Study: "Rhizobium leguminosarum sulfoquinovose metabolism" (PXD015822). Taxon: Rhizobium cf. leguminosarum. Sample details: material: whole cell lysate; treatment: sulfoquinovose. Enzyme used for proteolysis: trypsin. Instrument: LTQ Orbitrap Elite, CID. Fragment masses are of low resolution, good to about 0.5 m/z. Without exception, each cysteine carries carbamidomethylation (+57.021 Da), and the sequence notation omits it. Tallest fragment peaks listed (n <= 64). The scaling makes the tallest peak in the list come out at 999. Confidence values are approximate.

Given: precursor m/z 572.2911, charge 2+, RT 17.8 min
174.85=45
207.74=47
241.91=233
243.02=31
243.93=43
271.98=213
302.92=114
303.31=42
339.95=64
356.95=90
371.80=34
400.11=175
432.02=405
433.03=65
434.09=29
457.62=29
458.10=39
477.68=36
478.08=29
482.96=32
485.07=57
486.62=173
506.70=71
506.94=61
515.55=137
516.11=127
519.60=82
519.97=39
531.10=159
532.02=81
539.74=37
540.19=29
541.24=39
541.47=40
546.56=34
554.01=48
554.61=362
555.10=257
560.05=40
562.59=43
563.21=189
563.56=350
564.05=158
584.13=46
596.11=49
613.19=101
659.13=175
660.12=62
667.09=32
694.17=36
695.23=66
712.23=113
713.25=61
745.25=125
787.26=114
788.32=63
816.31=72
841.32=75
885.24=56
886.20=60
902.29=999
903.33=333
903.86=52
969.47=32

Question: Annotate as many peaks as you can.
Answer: 174.85 is y1 +R | 302.92 is y2 +Q | 432.02 is y3 +E | 531.10 is y4 +V | 659.13 is y5 +Q | 787.26 is y6 +Q | 902.29 is y7 +D | 515.55 is y8^2+ +Q | 241.91 is b2 +LQ | 356.95 is b3 +D | 485.07 is b4 +Q | 613.19 is b5 +Q | 712.23 is b6 +V | 841.32 is b7 +E | 885.24 is y7-NH3 | 339.95 is b3-NH3 | 596.11 is b5-NH3 | 694.17 is b6-H2O | 695.23 is b6-NH3 | 563.56 is precursor-H2O^2+ | 433.03 is y3 13C | 660.12 is y5 13C | 713.25 is b6 13C | 788.32 is y6 13C | 903.33 is y7 13C

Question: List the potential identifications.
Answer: LQDQQVEQR
Certainty: secure
Next best: none close

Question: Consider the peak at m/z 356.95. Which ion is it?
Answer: The peak at m/z 356.95 is b3: the first 3 residues (LQD), charge 1+.

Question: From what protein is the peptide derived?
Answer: RNA polymerase sigma factor RpoD (rpoD, A0A154IPM5, Rhizobium leguminosarum), residues 294 to 302; the same sequence is also encoded elsewhere (other genes: 1).

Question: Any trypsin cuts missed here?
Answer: None were missed.

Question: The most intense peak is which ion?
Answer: m/z 902.29: y7, the last 7 residues (DQQVEQR), charge 1+.